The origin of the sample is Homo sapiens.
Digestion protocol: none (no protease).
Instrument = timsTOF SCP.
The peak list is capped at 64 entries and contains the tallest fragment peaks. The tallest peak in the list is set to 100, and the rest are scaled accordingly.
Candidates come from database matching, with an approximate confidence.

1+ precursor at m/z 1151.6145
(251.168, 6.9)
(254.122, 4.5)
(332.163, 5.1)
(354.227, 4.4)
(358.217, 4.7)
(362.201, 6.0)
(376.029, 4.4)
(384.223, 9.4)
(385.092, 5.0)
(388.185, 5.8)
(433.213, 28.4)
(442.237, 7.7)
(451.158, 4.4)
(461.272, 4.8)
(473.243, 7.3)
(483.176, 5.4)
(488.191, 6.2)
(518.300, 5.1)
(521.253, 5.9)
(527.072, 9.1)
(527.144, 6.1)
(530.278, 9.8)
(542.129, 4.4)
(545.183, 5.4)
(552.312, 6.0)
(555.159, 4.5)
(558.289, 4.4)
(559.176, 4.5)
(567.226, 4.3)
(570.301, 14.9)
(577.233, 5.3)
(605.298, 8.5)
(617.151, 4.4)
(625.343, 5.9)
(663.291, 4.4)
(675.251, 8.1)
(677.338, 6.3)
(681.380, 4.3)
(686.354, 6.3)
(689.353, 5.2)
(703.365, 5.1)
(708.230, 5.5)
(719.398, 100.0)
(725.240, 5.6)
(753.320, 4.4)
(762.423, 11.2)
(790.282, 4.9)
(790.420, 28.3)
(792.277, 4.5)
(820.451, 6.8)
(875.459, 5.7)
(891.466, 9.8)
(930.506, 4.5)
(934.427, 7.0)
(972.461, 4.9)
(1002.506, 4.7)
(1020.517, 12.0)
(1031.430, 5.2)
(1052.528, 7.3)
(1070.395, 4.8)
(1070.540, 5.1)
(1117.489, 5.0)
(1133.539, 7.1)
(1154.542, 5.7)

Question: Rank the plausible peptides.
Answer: APYTPFLTEL
Est. probability: 99%

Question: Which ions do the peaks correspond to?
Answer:
- 332.163: b3
- 358.217: int(PFL)
- 362.201: y3
- 433.213: b4
- 677.338: b6
- 719.398: y6
- 762.423: a7
- 790.420: b7
- 820.451: y7
- 891.466: b8
- 1002.506: b9-H2O
- 1020.517: b9

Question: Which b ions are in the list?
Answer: b3, b4, b6, b7, b8 and b9.

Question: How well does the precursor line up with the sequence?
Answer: We calculate m/z 1151.5983, so the error is +14.1 ppm.

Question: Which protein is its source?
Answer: Isoleucine--tRNA ligase, cytoplasmic (IARS1, P41252), residues 770 to 779.